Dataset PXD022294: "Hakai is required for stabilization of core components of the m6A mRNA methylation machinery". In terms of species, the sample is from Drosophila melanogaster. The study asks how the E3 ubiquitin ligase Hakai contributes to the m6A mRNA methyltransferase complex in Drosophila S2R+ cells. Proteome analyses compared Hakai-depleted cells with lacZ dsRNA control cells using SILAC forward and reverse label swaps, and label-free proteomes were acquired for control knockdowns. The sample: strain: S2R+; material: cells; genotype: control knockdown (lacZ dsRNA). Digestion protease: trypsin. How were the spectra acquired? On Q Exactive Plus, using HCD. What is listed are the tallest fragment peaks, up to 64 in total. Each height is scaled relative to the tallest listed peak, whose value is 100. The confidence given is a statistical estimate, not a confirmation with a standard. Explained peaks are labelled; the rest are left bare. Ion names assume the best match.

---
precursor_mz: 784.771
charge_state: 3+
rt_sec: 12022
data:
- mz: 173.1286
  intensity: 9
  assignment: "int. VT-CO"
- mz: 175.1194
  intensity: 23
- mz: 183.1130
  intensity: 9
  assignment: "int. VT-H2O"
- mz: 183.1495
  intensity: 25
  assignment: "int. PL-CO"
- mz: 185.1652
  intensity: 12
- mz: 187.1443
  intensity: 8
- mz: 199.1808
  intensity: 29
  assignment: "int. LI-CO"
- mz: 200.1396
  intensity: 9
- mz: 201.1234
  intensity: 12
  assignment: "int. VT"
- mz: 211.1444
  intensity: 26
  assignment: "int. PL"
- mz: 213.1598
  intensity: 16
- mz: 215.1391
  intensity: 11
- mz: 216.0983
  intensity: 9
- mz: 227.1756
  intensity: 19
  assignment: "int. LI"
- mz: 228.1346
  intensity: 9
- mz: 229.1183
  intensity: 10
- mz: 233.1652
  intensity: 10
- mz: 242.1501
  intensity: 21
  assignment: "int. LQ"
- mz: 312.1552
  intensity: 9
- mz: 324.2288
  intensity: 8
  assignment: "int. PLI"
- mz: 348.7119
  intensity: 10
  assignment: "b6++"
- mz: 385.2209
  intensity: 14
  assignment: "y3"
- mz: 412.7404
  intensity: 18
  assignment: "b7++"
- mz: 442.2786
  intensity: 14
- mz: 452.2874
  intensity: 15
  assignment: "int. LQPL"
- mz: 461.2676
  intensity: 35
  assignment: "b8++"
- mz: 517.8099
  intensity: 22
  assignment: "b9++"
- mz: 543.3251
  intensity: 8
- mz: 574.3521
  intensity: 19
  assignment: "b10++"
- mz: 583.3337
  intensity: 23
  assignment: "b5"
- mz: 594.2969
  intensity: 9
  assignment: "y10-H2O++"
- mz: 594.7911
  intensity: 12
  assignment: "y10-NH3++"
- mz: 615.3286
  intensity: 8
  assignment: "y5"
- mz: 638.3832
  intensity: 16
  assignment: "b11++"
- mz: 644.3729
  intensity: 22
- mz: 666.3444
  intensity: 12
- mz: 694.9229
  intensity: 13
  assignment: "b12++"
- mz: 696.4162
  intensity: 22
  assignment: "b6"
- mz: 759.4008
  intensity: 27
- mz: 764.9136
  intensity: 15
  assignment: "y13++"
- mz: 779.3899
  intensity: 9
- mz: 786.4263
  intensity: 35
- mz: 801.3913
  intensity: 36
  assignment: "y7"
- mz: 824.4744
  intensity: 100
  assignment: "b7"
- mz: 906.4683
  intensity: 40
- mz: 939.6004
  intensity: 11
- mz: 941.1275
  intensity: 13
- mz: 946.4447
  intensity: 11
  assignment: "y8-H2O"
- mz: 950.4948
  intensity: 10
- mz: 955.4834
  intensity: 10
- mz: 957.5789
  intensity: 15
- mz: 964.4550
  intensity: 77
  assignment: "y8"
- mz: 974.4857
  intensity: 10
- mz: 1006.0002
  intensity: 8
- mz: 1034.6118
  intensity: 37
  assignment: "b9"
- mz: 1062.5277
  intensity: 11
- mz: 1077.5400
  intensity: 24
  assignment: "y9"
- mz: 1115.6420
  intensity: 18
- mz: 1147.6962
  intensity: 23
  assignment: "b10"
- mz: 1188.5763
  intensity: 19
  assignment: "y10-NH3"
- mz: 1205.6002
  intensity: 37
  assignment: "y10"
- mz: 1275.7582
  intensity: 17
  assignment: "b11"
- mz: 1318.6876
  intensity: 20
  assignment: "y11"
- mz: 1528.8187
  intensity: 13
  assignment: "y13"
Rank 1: RLQGQLQPLIQIYGEMVTHK
Est. probability: 90%
Modifications: none; Intensity explained: 67%; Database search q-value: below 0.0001; Precursor neutral mass: 2351.291 Da